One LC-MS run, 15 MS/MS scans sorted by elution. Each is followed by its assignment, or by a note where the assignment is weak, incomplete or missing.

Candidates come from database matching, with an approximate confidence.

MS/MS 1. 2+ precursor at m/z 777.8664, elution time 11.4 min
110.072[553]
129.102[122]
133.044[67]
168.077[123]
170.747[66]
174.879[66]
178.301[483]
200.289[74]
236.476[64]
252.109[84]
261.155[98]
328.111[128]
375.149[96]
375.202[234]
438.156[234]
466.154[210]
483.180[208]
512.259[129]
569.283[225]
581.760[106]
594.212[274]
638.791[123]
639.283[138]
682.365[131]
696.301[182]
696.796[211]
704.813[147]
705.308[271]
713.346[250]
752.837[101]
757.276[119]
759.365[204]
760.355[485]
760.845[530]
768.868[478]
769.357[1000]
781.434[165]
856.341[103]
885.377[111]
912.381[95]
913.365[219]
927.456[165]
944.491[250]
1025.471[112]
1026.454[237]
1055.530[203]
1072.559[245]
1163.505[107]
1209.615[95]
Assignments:
110.07: immonium H
129.10: y1-H2O
133.04: immonium C(cam)
168.08: b2-H2O
261.16: y2
328.11: b3-H2O
375.20: y3
466.15: b4-NH3
483.18: b4
569.28: y4
581.76: b9-H2O 2+
594.21: b5-NH3
638.79: b10-H2O 2+
639.28: b10-NH3 2+
682.37: y5
696.30: b11-NH3 2+
704.81: b11 2+
757.28: b6-NH3
768.87: precursor-H2O 2+
769.36: precursor-NH3 2+
781.43: y6
856.34: b7-NH3
927.46: y7-NH3
944.49: y7
1055.53: y8-NH3
1072.56: y8
1163.51: b9-NH3
1209.62: y9
Ranking:
- QGC(+57.02)HQYVIH(+57.02)NNK	very low, 35%

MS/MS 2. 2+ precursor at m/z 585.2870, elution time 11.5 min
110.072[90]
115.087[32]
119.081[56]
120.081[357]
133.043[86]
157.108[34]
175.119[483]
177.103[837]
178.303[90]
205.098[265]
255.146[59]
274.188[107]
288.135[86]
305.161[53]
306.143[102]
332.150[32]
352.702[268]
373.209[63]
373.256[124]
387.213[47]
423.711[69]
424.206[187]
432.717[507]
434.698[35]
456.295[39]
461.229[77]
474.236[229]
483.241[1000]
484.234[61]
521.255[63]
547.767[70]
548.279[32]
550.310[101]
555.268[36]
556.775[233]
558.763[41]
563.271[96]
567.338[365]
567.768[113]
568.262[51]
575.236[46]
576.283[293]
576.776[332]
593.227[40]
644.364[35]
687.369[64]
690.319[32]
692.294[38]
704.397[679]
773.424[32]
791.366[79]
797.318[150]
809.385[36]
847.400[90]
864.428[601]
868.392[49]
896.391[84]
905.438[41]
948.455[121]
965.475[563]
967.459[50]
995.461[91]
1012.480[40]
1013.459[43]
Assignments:
110.07: immonium H
120.08: immonium F
133.04: immonium C(cam)
157.11: y1-H2O
175.12: y1
177.10: a2
205.10: b2
274.19: y2
288.14: b3-H2O
306.14: b3
332.15: int HH(+57.02)
352.70: y5 2+
373.26: y3
424.21: y6-NH3 2+
432.72: y6 2+
474.24: y7-H2O 2+
483.24: y7 2+
547.77: y8-H2O 2+
550.31: y4-NH3
556.78: y8 2+
567.34: y4
576.28: precursor-H2O 2+
576.78: precursor-NH3 2+
593.23: int TC(+57.02)HH(+57.02)
687.37: y5-NH3
704.40: y5
797.32: b6
847.40: y6-NH3
864.43: y6
868.39: a7
896.39: b7
948.46: y7-NH3
965.48: y7
967.46: a8
995.46: b8
Ranking:
- GFTC(+57.02)HH(+57.02)VVR	high, 90%
Calculated monoisotopic mass: 1168.5560 Da
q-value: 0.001
Source protein: Insulin receptor (INSR, P06213)

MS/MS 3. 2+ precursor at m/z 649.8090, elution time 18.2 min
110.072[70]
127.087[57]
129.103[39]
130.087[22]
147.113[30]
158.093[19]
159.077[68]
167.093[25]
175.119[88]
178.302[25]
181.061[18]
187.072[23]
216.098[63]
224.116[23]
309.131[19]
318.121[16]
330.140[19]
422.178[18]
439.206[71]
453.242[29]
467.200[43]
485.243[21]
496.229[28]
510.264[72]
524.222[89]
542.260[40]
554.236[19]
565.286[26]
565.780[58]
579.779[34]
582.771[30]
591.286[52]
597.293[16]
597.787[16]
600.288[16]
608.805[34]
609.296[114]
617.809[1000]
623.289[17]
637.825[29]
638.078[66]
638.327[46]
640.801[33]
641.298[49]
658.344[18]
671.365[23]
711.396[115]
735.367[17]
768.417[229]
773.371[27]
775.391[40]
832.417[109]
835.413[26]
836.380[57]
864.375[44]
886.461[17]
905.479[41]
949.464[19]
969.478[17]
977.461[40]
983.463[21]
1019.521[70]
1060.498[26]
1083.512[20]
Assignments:
110.07: immonium H
158.09: y1-NH3
175.12: y1
216.10: b2
330.14: b3
453.24: y7-CH4SO 2+
485.24: y7 2+
496.23: a4
510.26: y8-CH4SO 2+
524.22: b4
542.26: y8 2+
554.24: b9-NH3 2+
597.79: y9-NH3 2+
617.81: precursor-CH4SO 2+
640.80: precursor-H2O 2+
641.30: precursor-NH3 2+
711.40: y6-CH4SO
775.39: y6
836.38: a7
864.38: b7
905.48: y7-CH4SO
949.46: a8
969.48: y7
977.46: b8
1019.52: y8-CH4SO
1060.50: b9-CH4SO
1083.51: y8
Ranking:
- SQNH(+57.02)PGWLM(+15.99)R	very low, 35%

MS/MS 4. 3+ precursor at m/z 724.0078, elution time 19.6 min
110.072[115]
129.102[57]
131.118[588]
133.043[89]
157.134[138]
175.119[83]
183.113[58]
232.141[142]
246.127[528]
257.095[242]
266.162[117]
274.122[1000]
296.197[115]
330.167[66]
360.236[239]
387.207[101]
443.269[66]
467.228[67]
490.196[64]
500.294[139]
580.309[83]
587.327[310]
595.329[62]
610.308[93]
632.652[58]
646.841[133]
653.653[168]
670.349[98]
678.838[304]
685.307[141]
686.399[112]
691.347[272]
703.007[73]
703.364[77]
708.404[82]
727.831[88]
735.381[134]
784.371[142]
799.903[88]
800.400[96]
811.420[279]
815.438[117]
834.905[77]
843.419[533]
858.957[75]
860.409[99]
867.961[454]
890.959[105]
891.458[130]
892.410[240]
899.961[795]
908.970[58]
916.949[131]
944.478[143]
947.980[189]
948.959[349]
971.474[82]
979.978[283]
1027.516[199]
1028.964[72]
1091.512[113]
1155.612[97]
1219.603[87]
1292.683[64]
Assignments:
110.07: immonium H
133.04: immonium C(cam)
175.12: y1
232.14: y2
246.13: a2
266.16: int HK
274.12: b2
330.17: int LSE
360.24: y3
387.21: b3
443.27: y4-H3PO4
467.23: int SEIH
490.20: int C(+57.02)LSE
500.29: y5-H3PO4
587.33: y6-H3PO4
610.31: y11-H3PO4 2+
678.84: y12-H3PO4 2+
685.31: y6
686.40: y7-H3PO4
691.35: precursor-H3PO4 3+
727.83: y12 2+
735.38: y13-H3PO4 2+
784.37: y7
799.90: y14-H3PO4 2+
800.40: y14-H3PO4 2+ isotope
815.44: y8-H3PO4
843.42: y15-H3PO4 2+
860.41: y15-CH4SO 2+
892.41: y15 2+
899.96: y16-H3PO4 2+
944.48: y9-H3PO4
979.98: y17-H3PO4 2+
1028.96: y17 2+
1091.51: y10-H3PO4
1219.60: y11-H3PO4
Ranking:
- LC(+57.02)LSEIHKM(+15.99)EEVSGT(+79.97)KGR	high, 95%
Calculated monoisotopic mass: 2168.9959 Da
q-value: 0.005
Source protein: Insulin receptor (INSR, P06213)

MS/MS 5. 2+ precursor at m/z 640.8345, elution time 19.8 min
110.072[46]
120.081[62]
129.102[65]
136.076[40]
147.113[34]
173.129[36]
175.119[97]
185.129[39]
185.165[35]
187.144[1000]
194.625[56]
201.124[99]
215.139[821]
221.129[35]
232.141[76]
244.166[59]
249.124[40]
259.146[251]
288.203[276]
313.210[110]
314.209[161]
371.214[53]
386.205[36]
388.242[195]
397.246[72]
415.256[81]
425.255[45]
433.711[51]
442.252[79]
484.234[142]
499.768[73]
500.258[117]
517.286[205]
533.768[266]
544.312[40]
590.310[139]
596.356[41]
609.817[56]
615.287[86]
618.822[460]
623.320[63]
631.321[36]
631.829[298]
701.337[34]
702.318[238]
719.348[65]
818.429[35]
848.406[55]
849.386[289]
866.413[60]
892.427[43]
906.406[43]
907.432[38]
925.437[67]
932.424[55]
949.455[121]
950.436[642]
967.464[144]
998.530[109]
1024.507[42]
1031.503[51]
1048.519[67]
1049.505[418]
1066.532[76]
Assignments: none
Ranking: none found

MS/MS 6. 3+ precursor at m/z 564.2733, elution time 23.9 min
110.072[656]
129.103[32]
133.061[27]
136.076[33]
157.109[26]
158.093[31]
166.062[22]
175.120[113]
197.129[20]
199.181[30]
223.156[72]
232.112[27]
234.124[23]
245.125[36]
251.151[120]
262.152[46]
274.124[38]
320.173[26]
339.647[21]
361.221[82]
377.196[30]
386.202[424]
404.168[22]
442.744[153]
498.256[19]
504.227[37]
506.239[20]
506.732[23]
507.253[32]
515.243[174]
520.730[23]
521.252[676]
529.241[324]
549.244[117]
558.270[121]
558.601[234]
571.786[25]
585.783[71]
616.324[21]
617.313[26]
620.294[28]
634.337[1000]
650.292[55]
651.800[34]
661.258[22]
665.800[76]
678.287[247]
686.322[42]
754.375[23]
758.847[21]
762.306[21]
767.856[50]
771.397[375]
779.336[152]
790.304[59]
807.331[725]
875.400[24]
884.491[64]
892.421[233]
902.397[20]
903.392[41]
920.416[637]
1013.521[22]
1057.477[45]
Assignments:
110.07: immonium H
136.08: immonium Y
157.11: y1-H2O
158.09: y1-NH3
175.12: y1
223.16: int LH-CO
245.13: y2-NH3
251.15: int LH
262.15: y2
274.12: int LC(+57.02)
320.17: b2
339.65: b5 2+
361.22: y3
377.20: b3
386.20: y6 2+
404.17: b6 2+
442.74: y7 2+
498.26: y8-H2O 2+
504.23: y4-NH3
520.73: b8-NH3 2+
521.25: y4
529.24: b8 2+
549.24: b4
558.27: precursor-H2O 3+
558.60: precursor-NH3 3+
571.79: y9 2+
585.78: b9 2+
616.32: y5-H2O
617.31: y5-NH3
634.34: y5
650.29: a5
661.26: b5-NH3
665.80: b10 2+
678.29: b5
686.32: y11 2+
754.38: y6-NH3
758.85: b12 2+
767.86: y12 2+
771.40: y6
779.34: a6
790.30: b6-NH3
807.33: b6
892.42: a7
902.40: b7-H2O
903.39: b7-NH3
920.42: b7
1013.52: y8
1057.48: b8
Ranking:
- RYGD(+57.02)EELHLC(+57.02)VSR	moderate, 75%

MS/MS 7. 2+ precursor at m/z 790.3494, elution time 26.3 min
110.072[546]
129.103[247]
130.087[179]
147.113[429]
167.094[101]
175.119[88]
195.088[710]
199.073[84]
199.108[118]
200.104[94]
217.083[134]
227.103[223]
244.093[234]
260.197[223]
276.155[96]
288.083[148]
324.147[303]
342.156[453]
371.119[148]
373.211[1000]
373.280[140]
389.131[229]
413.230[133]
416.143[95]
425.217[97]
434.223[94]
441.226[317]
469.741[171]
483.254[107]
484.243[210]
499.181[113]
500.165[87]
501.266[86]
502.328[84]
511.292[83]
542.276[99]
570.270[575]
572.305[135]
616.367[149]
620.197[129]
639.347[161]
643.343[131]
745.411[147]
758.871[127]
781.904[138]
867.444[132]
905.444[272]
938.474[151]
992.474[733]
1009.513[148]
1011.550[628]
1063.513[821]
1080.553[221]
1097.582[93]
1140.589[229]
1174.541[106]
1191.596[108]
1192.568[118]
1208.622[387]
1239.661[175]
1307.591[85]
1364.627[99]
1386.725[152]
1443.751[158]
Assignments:
129.10: y1-H2O
130.09: y1-NH3
147.11: y1
199.07: b2-H2O
217.08: b2
260.20: y2
288.08: int N(+0.98)GD
371.12: b4-H2O
373.28: y3
389.13: b4
416.14: int N(+0.98)GDQ
499.18: b5-H2O
500.17: b5-NH3
502.33: y4
616.37: y5
745.41: y6
905.44: y7
992.47: y8
1063.51: y9
1174.54: y10-NH3
Ranking:
- TN(+0.98)GDQASC(+57.02)ENELLK	very high, 99%
Calculated monoisotopic mass: 1578.6832 Da
Source protein: Insulin receptor (INSR, P06213)

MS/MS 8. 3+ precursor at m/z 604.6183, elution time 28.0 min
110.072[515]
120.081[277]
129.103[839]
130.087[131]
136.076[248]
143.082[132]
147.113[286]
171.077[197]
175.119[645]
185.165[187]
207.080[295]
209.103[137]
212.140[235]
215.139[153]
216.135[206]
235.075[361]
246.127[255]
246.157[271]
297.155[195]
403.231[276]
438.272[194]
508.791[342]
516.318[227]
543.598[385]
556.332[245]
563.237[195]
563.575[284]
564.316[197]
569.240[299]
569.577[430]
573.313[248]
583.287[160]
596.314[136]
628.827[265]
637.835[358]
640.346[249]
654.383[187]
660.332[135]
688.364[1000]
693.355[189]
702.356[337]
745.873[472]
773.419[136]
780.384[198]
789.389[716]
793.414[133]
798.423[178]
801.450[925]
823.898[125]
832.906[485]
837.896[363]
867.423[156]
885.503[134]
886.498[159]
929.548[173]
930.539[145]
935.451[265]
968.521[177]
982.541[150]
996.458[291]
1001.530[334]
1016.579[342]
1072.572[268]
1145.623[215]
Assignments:
171.08: b2-CH4SO
175.12: y1
207.08: a2
216.14: int SK
235.08: b2
403.23: y3
508.79: y8 2+
516.32: y4
573.31: y9 2+
583.29: precursor-CH4SO 3+
628.83: y10-H2O 2+
637.84: y10 2+
688.36: y5
693.36: y11-H2O 2+
702.36: y11 2+
745.87: y12 2+
780.38: y13-H2O 2+
789.39: y13 2+
801.45: y6
823.90: y14-H2O 2+
832.91: y14 2+
929.55: y7
1016.58: y8
1145.62: y9
Ranking:
- M(+15.99)SSSEEESKID(+57.02)LLDR	high, 90%
Calculated monoisotopic mass: 1810.8255 Da
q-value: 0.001
Source protein: Tyrosine--tRNA ligase, cytoplasmic (YARS1, P54577)

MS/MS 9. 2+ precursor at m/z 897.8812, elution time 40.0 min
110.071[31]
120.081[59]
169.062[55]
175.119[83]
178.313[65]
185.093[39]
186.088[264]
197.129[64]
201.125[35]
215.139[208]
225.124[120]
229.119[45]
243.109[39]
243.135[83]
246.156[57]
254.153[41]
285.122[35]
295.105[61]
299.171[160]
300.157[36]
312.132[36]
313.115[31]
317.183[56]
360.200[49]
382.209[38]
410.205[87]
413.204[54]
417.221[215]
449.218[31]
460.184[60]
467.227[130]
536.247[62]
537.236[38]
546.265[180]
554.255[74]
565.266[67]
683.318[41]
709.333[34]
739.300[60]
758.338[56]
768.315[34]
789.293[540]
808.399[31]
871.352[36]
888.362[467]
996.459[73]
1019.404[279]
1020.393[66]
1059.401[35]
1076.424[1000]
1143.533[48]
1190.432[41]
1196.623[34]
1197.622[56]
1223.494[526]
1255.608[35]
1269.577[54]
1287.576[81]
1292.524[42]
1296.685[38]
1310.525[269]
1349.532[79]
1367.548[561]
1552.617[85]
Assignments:
120.08: immonium F
175.12: y1
186.09: int GQ
215.14: a2
225.12: b2-H2O
243.11: int GQG
243.14: b2
246.16: y2
299.17: int LGQ
300.16: b3
360.20: y3
410.21: b4-H2O
417.22: y4
467.23: b5-H2O
546.27: y5
554.26: b6-H2O
739.30: y13-H2O 2+
789.29: y6
888.36: y7
1019.40: y8
1059.40: y9-NH3
1076.42: y9
1223.49: y10
1292.52: y11-H2O
1310.53: y11
1349.53: y12-H2O
1367.55: y12
1552.62: y14
Ranking:
- ELGQGSFGMVY(+79.97)EGNAR	very high, 99%
Calculated monoisotopic mass: 1793.7444 Da
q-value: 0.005
Source protein: Insulin receptor (INSR, P06213)

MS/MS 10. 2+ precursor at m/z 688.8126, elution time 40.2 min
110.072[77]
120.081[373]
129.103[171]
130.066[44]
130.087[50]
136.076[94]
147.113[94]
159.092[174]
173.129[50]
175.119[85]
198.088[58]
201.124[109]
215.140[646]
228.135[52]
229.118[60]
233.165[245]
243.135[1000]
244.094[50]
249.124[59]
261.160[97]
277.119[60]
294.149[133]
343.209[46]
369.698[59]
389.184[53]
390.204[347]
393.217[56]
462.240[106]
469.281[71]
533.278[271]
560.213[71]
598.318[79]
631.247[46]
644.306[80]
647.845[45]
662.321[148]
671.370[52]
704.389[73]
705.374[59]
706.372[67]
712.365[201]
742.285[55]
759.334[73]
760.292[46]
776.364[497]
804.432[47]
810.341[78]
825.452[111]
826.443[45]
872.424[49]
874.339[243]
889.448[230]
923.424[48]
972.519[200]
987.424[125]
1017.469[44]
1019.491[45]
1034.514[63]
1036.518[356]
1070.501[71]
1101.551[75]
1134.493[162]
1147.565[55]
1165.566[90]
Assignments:
120.08: immonium F
129.10: y1-H2O
130.09: y1-NH3
147.11: y1
215.14: a2
228.14: int LN
233.17: int FL-CO
243.14: b2
244.09: int NE
261.16: int FL
277.12: y2-NH3
294.15: y2
390.20: b3
393.22: y3
462.24: y4-H3PO4
533.28: y5-H3PO4
560.21: y4
631.25: y5
662.32: y6-H3PO4
742.29: y6-H2O
760.29: y6
776.36: y7-H3PO4
810.34: y7-CH4SO
874.34: y7
889.45: y8-H3PO4
923.42: y8-CH4SO
987.42: y8
1036.52: y9-H3PO4
1070.50: y9-CH4SO
1134.49: y9
1165.57: y10-H3PO4
Ranking:
- IEFLNEAS(+79.97)VM(+15.99)K	very high, 99%
Calculated monoisotopic mass: 1375.6095 Da
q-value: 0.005

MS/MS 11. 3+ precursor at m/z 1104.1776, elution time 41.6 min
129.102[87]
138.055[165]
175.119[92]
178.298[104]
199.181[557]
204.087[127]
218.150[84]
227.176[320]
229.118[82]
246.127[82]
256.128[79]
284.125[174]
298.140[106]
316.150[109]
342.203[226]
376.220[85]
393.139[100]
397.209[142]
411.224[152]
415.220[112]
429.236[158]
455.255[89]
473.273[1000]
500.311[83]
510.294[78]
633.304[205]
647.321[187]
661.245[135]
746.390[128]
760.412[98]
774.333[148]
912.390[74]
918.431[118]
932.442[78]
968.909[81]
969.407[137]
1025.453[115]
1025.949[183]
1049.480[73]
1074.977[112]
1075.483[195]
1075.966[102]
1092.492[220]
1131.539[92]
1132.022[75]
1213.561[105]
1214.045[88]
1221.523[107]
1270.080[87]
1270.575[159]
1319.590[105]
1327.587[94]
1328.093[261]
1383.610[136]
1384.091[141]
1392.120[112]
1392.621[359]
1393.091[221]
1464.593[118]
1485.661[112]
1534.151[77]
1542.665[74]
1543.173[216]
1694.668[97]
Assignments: none
Ranking: unknown

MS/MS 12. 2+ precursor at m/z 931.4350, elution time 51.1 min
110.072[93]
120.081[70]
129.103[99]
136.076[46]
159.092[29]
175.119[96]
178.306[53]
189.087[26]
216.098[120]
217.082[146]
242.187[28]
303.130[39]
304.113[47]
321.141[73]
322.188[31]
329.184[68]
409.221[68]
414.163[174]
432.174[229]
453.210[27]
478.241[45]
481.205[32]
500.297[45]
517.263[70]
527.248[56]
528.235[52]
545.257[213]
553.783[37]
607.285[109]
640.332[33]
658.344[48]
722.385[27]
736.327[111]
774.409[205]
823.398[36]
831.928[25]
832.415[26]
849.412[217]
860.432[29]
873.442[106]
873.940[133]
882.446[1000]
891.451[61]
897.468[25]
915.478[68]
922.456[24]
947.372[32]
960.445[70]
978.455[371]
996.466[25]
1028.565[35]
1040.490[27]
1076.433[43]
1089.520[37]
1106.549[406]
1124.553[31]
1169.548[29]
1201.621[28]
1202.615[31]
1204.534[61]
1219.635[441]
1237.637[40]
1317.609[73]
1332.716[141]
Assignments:
120.08: immonium F
175.12: y1
189.09: a2
216.10: int SQ
217.08: b2
242.19: int LK
304.11: b3
322.19: y2
329.18: int SQI
409.22: y3
414.16: b4-H2O
432.17: b4
478.24: y4-H3PO4
517.26: a5
527.25: b5-H2O
528.24: b5-NH3
545.26: b5
553.78: y9-H3PO4 2+
607.29: y5-H3PO4
640.33: b6-H2O
658.34: b6
736.33: y6-H3PO4
774.41: y13-H3PO4 2+
823.40: y13 2+
831.93: y14-H3PO4 2+
849.41: y7-H3PO4
882.45: precursor-H3PO4 2+
897.47: b8-H2O
915.48: b8
978.46: y8-H3PO4
1028.57: b9
1076.43: y8
1106.55: y9-H3PO4
1204.53: y9
1219.64: y10-H3PO4
1317.61: y10
1332.72: y11-H3PO4
Ranking:
- TDSQILKELEES(+79.97)SFR	high, 95%
Calculated monoisotopic mass: 1860.8506 Da
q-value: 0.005
Source protein: Insulin receptor (INSR, P06213)

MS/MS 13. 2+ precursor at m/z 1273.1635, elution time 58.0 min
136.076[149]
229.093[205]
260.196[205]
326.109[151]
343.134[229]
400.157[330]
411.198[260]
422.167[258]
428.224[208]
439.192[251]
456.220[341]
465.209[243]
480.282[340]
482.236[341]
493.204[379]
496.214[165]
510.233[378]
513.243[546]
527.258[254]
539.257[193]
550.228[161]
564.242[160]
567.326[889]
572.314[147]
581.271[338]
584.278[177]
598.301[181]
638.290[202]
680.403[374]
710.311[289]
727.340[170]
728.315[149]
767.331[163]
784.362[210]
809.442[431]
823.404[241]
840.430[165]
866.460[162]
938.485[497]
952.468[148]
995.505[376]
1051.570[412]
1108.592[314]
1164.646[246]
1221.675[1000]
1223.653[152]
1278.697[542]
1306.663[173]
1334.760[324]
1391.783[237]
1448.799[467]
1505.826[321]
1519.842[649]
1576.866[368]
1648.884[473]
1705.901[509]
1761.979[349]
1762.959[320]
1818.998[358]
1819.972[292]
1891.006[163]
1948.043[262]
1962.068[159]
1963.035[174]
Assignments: none
Ranking: no peptide assigned

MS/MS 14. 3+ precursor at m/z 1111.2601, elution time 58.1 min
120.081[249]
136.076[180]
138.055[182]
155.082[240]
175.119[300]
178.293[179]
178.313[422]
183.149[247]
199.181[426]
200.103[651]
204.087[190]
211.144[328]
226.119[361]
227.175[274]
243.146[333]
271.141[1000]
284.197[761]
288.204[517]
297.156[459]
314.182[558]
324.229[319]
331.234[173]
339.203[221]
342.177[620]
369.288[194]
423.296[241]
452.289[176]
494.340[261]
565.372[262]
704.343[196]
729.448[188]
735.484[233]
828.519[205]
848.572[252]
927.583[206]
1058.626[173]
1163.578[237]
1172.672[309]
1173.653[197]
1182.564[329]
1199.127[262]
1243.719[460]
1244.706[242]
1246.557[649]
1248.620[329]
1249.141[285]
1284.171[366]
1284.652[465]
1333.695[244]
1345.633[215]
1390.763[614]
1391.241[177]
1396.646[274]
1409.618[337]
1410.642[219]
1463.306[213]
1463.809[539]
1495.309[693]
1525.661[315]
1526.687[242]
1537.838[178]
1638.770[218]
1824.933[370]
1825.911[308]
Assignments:
136.08: immonium Y
175.12: y1
200.10: b3
243.15: a4
271.14: b4
284.20: int LVA
288.20: y2
314.18: a5
324.23: int PLL
342.18: b5
423.30: int PLLV
704.34: y6
1058.63: b13-H2O
1163.58: y22 2+
1182.56: y11-CH4SO
1246.56: y11
1284.17: y25 2+
1333.70: y26 2+
1409.62: y12
1463.31: y29-CH4SO 2+
1463.81: y29-CH4SO 2+ isotope
1495.31: y29 2+
Ranking:
- GAAAAPLLVAVAALLLGAAGHLYPGEVC(+57.02)PGM(+15.99)DIR picked at isotope +1	moderate, 75%
- GAAAAPLLVAVAALLLGAAGHLYPGEVC(+57.02)P(+15.99)GMDIR picked at isotope +1	very low, 15%
Source protein: Insulin receptor (INSR, P06213)

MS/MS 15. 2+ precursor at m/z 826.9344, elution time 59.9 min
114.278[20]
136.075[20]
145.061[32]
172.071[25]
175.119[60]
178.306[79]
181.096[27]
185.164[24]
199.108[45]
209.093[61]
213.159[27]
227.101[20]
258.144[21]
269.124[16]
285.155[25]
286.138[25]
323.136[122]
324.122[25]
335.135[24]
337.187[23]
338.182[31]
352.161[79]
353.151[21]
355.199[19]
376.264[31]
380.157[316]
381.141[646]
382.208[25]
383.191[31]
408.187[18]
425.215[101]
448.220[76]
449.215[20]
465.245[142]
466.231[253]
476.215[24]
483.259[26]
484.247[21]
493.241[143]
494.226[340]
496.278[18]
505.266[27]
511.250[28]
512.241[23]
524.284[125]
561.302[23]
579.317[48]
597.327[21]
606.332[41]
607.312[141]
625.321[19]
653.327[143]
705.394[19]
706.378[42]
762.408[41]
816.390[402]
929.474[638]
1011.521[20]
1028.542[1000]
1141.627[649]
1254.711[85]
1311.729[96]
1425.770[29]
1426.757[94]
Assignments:
136.08: immonium Y
175.12: y1
185.16: int IV-CO
199.11: a2
209.09: b2-H2O
213.16: int IV
227.10: b2
286.14: int N(+0.98)GL
324.12: b3-H2O
338.18: y2
381.14: b4-H2O
383.19: int PN(+0.98)GL
408.19: y3-NH3
425.22: y3
465.25: y7 2+
494.23: b5-H2O
496.28: int PN(+0.98)GLI
505.27: int VLYE
512.24: b5
524.28: y4
597.33: a6
607.31: b6-H2O
625.32: b6
653.33: y5
706.38: b7-H2O
762.41: y13 2+
816.39: y6
929.47: y7
1011.52: y8-NH3
1028.54: y8
1141.63: y9
1254.71: y10
1311.73: y11
1426.76: y12
Ranking:
- EPN(+0.98)GLIVLYEVSYR	high, 85%
- EPNGLIVLYEVSYR picked at isotope +1	very low, 15%
Calculated monoisotopic mass: 1651.8457 Da
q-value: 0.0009
Source protein: Insulin receptor (INSR, P06213)

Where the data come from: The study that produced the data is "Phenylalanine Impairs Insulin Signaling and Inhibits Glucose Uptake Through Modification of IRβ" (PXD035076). Sample species: Homo sapiens. Sample details: strain: HepG2; material: cells; genotype: ectopic expression of FLAG-tagged insulin receptor; extract: anti-FLAG immunoprecipitation of insulin receptor, on-bead trypsin digest. The proteins had been digested by trypsin. Fragmentation: HCD; instrument: Orbitrap Fusion Lumos.